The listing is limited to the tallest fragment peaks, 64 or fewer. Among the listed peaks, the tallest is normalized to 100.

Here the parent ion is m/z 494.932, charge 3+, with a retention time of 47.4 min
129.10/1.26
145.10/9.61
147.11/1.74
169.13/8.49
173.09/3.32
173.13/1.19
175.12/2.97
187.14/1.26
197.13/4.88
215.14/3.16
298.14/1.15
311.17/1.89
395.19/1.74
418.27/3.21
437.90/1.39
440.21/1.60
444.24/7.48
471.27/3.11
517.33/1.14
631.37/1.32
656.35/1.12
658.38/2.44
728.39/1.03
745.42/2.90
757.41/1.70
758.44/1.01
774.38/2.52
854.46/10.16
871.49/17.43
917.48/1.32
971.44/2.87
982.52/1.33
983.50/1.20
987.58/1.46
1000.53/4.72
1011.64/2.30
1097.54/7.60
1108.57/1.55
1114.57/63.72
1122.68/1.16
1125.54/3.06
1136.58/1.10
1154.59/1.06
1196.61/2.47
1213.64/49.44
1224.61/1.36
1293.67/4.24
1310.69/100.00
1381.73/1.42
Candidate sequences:
1) TAPVNEPFRPQAR | 0.99
Modifications: none
Molecular formula: C65H103N21O19
Theoretical neutral mass: 1481.7739 Da
Bonds covered: 8 of 12
Neutral mass: 1481.774 Da
Labelled peaks:
- 145.10: a2
- 169.13: PV-CO internal
- 173.09: b2
- 175.12: y1
- 197.13: PV internal
- 311.17: PVN internal
- 440.21: PVNE internal
- 471.27: y4
- 757.41: y6-NH3
- 854.46: y7-NH3
- 871.49: y7
- 982.52: y8-H2O
- 983.50: y8-NH3
- 1000.53: y8
- 1097.54: y9-NH3
- 1114.57: y9
- 1196.61: y10-NH3
- 1213.64: y10
- 1293.67: y11-NH3
- 1310.69: y11
- 1381.73: y12

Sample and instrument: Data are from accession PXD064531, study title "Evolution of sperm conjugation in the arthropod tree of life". Sample conditions: organism: Cuerna striata; material: spermatostyles (pooled from several males); extract: SDS-PAGE gel slice, in-gel tryptic digest; fraction: gel slice 2. Protein cleavage by trypsin. Data acquired on Orbitrap Fusion Lumos.